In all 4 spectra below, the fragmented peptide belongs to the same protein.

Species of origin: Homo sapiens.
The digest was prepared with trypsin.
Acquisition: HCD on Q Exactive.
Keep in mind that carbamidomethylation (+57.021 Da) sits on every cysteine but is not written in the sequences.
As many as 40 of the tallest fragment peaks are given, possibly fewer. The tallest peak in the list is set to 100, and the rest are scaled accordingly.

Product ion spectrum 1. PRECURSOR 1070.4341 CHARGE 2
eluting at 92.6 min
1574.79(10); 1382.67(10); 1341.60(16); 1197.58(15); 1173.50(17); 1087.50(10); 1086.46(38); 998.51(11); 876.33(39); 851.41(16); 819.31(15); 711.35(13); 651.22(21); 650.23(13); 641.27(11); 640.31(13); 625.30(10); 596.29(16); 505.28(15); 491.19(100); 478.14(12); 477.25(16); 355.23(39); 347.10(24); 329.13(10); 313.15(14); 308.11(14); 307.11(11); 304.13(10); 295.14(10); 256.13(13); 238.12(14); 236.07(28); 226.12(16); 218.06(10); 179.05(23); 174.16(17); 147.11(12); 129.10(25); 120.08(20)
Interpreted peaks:
ion	m/z
Imm-F	120.08
y1	179.05
y2-H2O	218.06
internal-GPA	226.12
y2	236.07
internal-PAS-H2O	238.12
internal-PAS	256.13
b3-H2O	304.13
y3	307.11
internal-FC	308.11
internal-PSAG	313.15
internal-PAC	329.13
internal-CGE	347.10
internal-CGEM	478.14
y5	491.19
internal-PLGPAC	596.29
b6-H2O	650.23
y6	651.22
y8	819.31
y9	876.33
y11	1086.46
y12	1173.50
y14	1341.60
Match: SSFCGEMPASPLGPACPSAGC
Confidence: 0.99

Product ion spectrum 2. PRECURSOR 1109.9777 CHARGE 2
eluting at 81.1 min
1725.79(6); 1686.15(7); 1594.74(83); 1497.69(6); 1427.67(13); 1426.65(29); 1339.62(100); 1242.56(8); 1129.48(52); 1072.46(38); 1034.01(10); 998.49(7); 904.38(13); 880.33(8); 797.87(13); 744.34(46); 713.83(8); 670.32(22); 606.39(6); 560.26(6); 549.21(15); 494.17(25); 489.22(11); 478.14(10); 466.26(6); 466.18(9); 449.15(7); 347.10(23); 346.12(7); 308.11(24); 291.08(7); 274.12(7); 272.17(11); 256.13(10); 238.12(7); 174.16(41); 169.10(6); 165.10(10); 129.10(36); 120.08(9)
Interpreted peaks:
ion	m/z
Imm-F	120.08
internal-PA	169.10
internal-PAS-H2O	238.12
internal-PAS	256.13
y2	272.17
b2	308.11
internal-CGE	347.10
a4	466.18
internal-PASPL	466.26
internal-CGEM	478.14
y4	489.22
b4	494.17
y5	560.26
y13++	670.32
y14++	713.83
y7	744.34
y16++	797.87
b8	880.33
y8	904.38
y10	1072.46
y11	1129.48
y12	1242.56
y13	1339.62
y14	1426.65
y15	1497.69
y16	1594.74
y17	1725.79
Match: FCGEMPASPLGPACPSAGCPR
Confidence: 0.99

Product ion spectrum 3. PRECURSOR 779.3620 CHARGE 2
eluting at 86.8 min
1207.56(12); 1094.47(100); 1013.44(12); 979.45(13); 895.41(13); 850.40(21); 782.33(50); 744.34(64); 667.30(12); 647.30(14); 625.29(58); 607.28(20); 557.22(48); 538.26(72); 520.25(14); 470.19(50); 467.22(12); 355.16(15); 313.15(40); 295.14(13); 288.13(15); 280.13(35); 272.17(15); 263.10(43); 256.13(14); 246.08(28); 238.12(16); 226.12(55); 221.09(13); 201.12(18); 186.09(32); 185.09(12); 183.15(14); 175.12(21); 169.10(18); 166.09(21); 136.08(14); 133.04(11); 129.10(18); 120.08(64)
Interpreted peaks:
ion	m/z
Imm-F	120.08
y1	166.09
b2	185.09
internal-AN	186.09
internal-PQ	226.12
internal-ASP-H2O	238.12
internal-ASP	256.13
y2-NH3	263.10
y2	280.13
b3-H2O	295.14
b3	313.15
internal-PQE	355.16
b5	467.22
internal-PQED	470.19
b6-H2O	520.25
b6	538.26
b7-H2O	607.28
b7	625.29
b10	979.45
b11	1094.47
b12	1207.56
Match: SPQPGASPQEDIANF
Confidence: 0.99

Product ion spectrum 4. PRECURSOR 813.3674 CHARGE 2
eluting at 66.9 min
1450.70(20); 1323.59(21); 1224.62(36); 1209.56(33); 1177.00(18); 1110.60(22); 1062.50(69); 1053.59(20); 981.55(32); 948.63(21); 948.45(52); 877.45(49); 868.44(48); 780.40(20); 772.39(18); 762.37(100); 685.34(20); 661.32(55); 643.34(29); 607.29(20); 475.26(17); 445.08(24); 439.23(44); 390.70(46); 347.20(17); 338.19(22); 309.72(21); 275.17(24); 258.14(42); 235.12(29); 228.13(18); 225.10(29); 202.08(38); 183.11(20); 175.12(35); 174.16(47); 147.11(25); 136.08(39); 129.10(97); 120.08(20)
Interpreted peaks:
ion	m/z
Imm-F	120.08
y1	175.12
b2	202.08
y3	347.20
y4	475.26
y6	661.32
y7	762.37
y8	948.45
y9	1062.50
y10	1209.56
y11	1323.59
Match: NSTNFNWTGEQATR
Confidence: 0.99

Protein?
Solute carrier family 15 member 3 (SLC15A3, Q8IY34).

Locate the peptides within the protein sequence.
NSTNFNWTGEQATR (61-74), SSFCGEMPASPLGPACPSAGC (128-148), FCGEMPASPLGPACPSAGCPR (130-150), SPQPGASPQEDIANF (296-310).

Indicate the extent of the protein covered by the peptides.
Covered residues: 52/581 (9%).